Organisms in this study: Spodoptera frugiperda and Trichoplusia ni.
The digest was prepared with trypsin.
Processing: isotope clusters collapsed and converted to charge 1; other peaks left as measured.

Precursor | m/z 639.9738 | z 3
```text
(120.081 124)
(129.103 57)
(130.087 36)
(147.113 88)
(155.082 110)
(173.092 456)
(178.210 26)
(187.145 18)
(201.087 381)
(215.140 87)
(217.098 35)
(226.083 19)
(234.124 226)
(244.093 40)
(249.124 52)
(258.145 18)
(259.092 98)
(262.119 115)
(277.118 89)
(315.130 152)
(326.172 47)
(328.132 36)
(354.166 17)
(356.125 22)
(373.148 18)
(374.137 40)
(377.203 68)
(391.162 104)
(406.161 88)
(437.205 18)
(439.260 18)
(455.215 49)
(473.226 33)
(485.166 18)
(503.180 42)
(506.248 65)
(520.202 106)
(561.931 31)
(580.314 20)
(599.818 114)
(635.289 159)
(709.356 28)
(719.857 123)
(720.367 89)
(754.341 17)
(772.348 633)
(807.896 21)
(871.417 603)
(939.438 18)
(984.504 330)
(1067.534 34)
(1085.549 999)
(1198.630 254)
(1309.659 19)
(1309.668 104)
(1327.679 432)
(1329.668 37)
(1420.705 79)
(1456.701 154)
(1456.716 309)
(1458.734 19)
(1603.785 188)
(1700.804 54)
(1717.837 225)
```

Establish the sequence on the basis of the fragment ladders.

The precursor's neutral mass is 1916.900 Da, given m/z 639.9738 and charge 3+.

y ladder, starting at 19.018 for water plus a proton, read from the C-terminus:
y1 147.113: +128.095 = K
y3 377.203: +230.090 = a gap that fits E + T, or M + V (order open)
y4 506.248: +129.045 = E
y5 635.289: +129.041 = E
y6 772.348: +137.059 = H
y7 871.417: +99.069 = V
y8 984.504: +113.087 = L/I
y9 1085.549: +101.045 = T
y10 1198.630: +113.081 = L/I
y11 1327.679: +129.049 = E
y12 1456.716: +129.037 = E
y13 1603.785: +147.069 = F
y14 1717.837: +114.052 = N
Last y -> MH+ (whole peptide): 200.07 = a gap that fits A + E (order open)

b series | from N-terminus | start H+ (1.007):
b2 201.087: +200.080 = a gap that fits A + E (order open)
b3 315.130: +114.043 = N

Reading, N- to C-terminus: [gap 200.080]NFEELTLVHEE[gap 230.090]K (unresolved stretches are given as masses). I and L are not distinguished.

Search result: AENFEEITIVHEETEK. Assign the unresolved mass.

200.080 = AE (calculated 200.080)
230.090 = TE (calculated 230.090)
The whole peptide comes to 1916.900 Da, against 1916.900 measured.

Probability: 99%
Interpreted peaks:
147.113 → y1+
377.203 → y3+
506.248 → y4+
635.289 → y5+
772.348 → y6+
871.417 → y7+
984.504 → y8+
1085.549 → y9+
1198.630 → y10+
599.818 → y10++
1327.679 → y11+
1456.716 → y12+
1603.785 → y13+
1717.837 → y14+
201.087 → b2+
315.130 → b3+
129.103 → y1-H2O+
130.087 → y1-NH3+
258.145 → y2-H2O+
754.341 → y6-H2O+
1067.534 → y9-H2O+
1309.659 → y11-H2O+
719.857 → y12-H2O++
1700.804 → y14-NH3+
173.092 → a2+
187.145 → IT-CO internal
215.140 → IT internal
226.083 → EN-H2O internal
234.124 → NF-CO internal
244.093 → EN internal
249.124 → FE-CO internal
259.092 → EE internal
262.119 → NF internal
277.118 → FE internal
373.148 → ENF-H2O internal
391.162 → ENF internal
406.161 → FEE internal
473.226 → EEIT internal
520.202 → ENFE internal
120.081 → imm F